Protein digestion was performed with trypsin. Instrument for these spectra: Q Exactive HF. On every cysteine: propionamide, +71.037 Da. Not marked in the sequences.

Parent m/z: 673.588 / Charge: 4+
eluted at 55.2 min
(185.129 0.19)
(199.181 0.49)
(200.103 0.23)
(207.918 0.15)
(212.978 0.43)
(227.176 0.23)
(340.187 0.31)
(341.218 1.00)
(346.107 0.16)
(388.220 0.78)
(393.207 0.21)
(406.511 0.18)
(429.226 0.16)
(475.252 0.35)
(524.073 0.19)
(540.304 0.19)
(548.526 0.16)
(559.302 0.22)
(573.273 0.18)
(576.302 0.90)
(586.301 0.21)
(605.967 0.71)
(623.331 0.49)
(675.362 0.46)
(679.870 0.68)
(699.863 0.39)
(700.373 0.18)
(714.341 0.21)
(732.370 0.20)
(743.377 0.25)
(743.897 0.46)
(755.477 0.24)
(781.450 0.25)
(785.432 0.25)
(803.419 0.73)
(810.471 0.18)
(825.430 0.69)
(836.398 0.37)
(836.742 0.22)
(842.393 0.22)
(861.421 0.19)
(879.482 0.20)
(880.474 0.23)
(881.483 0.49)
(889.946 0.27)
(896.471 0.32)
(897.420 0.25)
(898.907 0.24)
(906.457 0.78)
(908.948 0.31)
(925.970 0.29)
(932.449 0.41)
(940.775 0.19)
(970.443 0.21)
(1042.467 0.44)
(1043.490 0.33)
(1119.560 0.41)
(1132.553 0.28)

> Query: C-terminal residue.
R, arginine.

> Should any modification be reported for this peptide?
No reportable modification.

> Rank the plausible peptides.
ALDREEQAEYQLQVTLETENRR
Match probability: 0.99
Close rivals: none

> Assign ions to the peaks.
b_2 185.129; y_8+++ 340.187; LQV internal 341.218; y_9++ 559.302; y_10++ 623.331; y_5 675.362; y_11++ 679.870; b_6 714.341; y_12++ 743.897; y_13++ 825.430; y_20+++ 836.398; b_7 842.393; y_14++ 889.946; b_9 1042.467

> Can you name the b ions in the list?
b2, b6, b7 and b9.

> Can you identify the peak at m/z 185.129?
The ion observed at m/z 185.129 is b_2. It represents the first 2 residues (AL), charge 1+.

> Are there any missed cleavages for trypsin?
Number missed: 2, directly after R4 and R21.

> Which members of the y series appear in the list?
y5, y8, y9, y10, y11, y12, y13, y14 and y20.